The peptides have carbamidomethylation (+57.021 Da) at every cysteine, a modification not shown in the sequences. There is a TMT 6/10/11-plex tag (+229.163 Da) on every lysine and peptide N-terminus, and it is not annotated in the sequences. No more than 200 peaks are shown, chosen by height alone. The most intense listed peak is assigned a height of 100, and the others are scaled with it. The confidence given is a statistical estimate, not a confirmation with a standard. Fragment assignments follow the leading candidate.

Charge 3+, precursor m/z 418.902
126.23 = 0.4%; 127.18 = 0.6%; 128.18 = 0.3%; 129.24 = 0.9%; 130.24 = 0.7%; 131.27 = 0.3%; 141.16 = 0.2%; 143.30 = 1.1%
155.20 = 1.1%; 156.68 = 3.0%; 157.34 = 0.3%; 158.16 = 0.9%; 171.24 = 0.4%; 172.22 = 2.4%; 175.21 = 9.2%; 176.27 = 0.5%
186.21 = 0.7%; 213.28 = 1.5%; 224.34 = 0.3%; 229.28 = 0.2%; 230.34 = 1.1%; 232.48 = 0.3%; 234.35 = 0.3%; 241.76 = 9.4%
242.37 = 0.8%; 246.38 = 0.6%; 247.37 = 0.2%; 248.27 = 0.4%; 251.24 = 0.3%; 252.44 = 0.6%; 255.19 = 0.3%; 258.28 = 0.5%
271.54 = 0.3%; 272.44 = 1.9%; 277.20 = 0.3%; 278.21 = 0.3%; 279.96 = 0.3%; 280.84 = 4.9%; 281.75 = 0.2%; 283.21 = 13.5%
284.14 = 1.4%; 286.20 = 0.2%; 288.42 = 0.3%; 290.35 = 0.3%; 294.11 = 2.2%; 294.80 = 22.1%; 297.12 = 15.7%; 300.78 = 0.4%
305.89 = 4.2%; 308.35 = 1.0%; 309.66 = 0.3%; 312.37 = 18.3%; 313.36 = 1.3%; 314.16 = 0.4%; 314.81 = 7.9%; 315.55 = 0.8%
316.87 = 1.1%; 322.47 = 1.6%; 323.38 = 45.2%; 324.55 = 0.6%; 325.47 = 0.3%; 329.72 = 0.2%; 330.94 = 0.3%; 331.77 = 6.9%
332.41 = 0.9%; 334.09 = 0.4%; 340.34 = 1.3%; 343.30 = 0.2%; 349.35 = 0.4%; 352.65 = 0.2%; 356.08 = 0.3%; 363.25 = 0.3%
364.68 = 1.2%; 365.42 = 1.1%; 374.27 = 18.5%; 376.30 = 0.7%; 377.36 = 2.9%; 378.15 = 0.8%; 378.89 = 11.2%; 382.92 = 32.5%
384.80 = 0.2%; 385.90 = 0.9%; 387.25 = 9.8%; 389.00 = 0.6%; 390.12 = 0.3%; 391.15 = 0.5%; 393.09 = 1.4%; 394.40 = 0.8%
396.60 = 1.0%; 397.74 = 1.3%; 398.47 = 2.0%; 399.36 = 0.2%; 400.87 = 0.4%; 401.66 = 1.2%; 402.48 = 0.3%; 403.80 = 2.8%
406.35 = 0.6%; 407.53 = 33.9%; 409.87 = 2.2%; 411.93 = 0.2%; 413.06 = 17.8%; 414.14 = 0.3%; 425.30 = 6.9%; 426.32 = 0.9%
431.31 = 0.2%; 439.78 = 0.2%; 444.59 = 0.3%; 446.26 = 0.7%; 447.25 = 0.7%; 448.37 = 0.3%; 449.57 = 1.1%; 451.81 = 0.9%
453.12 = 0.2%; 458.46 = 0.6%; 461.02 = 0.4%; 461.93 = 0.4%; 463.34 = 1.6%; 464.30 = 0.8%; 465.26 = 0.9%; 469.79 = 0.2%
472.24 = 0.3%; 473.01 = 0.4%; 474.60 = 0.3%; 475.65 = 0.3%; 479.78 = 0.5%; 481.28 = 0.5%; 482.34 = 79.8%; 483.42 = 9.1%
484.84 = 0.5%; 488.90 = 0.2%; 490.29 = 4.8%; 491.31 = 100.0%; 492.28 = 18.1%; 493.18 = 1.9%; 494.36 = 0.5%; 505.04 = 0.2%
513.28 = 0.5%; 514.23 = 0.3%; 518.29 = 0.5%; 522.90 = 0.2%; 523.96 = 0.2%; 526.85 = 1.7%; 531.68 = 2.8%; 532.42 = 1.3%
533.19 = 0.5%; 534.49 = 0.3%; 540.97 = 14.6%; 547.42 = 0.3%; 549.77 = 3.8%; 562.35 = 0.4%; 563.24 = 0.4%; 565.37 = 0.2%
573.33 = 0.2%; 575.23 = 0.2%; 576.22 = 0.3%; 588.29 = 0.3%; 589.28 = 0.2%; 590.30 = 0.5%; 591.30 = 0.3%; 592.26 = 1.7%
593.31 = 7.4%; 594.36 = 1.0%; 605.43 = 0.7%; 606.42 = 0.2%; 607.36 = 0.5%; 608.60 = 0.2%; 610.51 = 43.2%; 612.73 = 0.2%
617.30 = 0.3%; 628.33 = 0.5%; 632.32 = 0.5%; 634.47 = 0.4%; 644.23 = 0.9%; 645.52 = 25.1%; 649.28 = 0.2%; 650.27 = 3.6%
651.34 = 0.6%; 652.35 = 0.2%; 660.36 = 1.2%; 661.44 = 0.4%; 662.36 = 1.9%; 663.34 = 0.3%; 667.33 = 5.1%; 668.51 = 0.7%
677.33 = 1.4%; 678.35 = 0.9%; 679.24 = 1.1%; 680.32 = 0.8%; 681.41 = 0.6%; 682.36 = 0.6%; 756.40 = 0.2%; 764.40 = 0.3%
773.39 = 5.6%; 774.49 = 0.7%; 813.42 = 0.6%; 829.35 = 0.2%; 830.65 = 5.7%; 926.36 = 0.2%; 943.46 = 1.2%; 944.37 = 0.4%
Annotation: y(1) +R at 175.21, y(2) +H at 312.37, y(2)^2 at 156.68, y(3) +I at 425.30, y(4) +G at 482.34, y(4)^2 at 241.76, y(5) +Q at 610.51, y(5)^2 at 305.89, y(6) +G at 667.33, y(7)^2 +P at 382.92, b(1) +F at 377.36, b(2) +N at 491.31, b(3)^2 +P at 294.80, b(4) +G at 645.52, b(4)^2 at 323.38, b(5) +Q at 773.39, b(5)^2 at 387.25, b(6) +G at 830.65, b(8)^2 +IH at 540.97, precursor-H2O^3 at 413.06, y(3) 13C at 426.32, y(4) 13C at 483.42, b(2) 13C at 492.28, y(6) 13C at 668.51, b(5) 13C at 774.49
Top hit: FNPGQGIHR (prob. 99%)
Modifications: only the fixed ones
Molecular formula: C53[13C]4H88N17[15N]O14
Calculated mass: 1253.6832 Da
Bond coverage: 8 of 8
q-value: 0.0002
From protein: 4-alpha-glucanotransferase (PAPYR_1866, A0ABQ8UTR8)
Species: Paratrimastix pyriformis
Order not shown by the fragments: none

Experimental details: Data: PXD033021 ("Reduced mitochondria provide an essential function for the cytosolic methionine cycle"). The sample was obtained from Paratrimastix pyriformis. Sample details: material: cells; tmt channels: differential centrifugation subcellular fractions (LOPIT). enzyme=trypsin. Fragmentation was carried out by CID, with Orbitrap Fusion as the instrument. Fragment masses are of low resolution, good to about 0.5 m/z.